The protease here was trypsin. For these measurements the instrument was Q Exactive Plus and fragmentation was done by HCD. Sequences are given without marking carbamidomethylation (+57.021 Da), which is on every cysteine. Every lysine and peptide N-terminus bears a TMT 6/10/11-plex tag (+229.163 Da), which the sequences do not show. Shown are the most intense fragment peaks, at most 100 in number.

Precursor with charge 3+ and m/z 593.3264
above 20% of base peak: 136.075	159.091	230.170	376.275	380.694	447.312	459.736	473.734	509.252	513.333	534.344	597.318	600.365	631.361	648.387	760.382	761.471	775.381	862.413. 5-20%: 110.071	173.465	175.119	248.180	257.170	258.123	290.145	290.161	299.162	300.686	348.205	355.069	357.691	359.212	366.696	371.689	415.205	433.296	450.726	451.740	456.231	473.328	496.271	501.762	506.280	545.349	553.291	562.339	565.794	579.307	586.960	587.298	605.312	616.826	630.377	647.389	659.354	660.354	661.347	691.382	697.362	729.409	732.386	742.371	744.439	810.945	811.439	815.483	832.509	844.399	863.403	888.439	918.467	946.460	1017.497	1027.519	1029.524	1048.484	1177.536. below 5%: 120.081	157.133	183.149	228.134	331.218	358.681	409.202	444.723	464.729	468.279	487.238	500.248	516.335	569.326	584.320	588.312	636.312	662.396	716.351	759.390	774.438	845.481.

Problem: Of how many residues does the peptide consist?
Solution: Peptide length = 11 residues.

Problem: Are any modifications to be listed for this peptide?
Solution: No modification to report.

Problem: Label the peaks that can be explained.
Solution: 376.275: y1+ | 447.312: y2+ | 534.344: y3+ | 648.387: y4+ | 761.471: y5+ | 832.509: y6+ | 359.212: b1+ | 496.271: b2+ | 597.318: b3+ | 299.162: b3++ | 760.382: b4+ | 380.694: b4++ | 946.460: b5+ | 473.734: b5++ | 1017.497: b6+ | 509.252: b6++ | 565.794: b7++ | 516.335: y3-H2O+ | 630.377: y4-H2O+ | 631.361: y4-NH3+ | 744.439: y5-NH3+ | 815.483: y6-NH3+ | 579.307: b3-H2O+ | 290.161: b3-H2O++ | 742.371: b4-H2O+ | 371.689: b4-H2O++ | 464.729: b5-H2O++ | 500.248: b6-H2O++ | 331.218: a1+ | 468.279: a2+ | 569.326: a3+ | 732.386: a4+ | 918.467: a5+ | 228.134: LN internal | 258.123: WA internal | 110.071: H immonium | 136.075: Y immonium | 159.091: W immonium | 230.170: intact tag

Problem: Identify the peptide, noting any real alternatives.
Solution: EHTYWALNSAK, probability 99%